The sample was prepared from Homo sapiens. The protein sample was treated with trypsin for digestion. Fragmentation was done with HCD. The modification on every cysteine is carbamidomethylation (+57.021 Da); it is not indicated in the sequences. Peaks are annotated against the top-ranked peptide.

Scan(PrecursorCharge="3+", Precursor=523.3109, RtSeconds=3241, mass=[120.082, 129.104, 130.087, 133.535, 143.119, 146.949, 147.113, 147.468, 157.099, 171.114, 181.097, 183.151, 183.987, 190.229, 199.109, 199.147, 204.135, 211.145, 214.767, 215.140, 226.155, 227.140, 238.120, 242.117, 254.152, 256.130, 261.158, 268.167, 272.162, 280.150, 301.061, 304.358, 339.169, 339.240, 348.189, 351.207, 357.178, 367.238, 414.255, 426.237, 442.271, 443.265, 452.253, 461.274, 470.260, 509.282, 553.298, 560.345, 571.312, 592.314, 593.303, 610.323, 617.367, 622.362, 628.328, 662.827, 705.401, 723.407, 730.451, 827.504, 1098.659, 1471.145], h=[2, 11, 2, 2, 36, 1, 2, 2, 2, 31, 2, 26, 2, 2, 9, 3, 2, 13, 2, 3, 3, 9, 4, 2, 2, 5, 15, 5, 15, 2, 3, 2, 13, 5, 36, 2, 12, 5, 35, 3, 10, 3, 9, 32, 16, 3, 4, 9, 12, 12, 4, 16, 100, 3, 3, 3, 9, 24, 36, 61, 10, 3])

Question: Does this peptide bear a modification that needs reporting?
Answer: None.

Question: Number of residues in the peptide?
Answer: It contains 17 residues.

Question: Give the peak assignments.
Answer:
147.113,y(1) +K
204.135,y(2) +G
261.158,y(3) +G
348.189,y(4) +S
461.274,y(5) +L
560.345,y(6) +V
617.367,y(7) +G
730.451,y(8) +L
827.504,y(9) +P
414.255,y(9)²⁺
1098.659,y(12) +GTL
171.114,b(2) +GL
272.162,b(3) +T
470.260,b(5) +PT
628.328,b(7) +GT
129.104,y(1)-H2O
130.087,y(1)-NH3
443.265,y(5)-H2O
254.152,b(3)-H2O
351.207,b(4)-H2O
452.253,b(5)-H2O
610.323,b(7)-H2O
723.407,b(8)-H2O
143.119,a(2)
442.271,a(5)
157.099,GV internal
181.097,TP-H2O internal
183.151,LP-CO internal
199.109,TP internal
211.145,LP internal
215.140,LT internal
238.120,PTG-H2O internal
256.130,PTG internal
268.167,PLG internal
357.178,TPTG internal
367.238,PLGV internal

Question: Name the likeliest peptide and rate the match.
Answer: GLTPTGTLPLGVLSGGK
Conf.: firm, 99%

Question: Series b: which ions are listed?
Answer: b2, b3, b5 and b7.

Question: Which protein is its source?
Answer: Serine/threonine-protein phosphatase 2B catalytic subunit gamma isoform (PPP3CC, P48454), residues 419 to 435.

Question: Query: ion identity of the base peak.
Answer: That peak, m/z 617.367, is y(7): the last 7 residues (GVLSGGK), charge 1+.

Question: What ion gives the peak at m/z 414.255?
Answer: The identity of the m/z 414.255 peak is y(9)²⁺: the last 9 residues (PLGVLSGGK), charge 2+.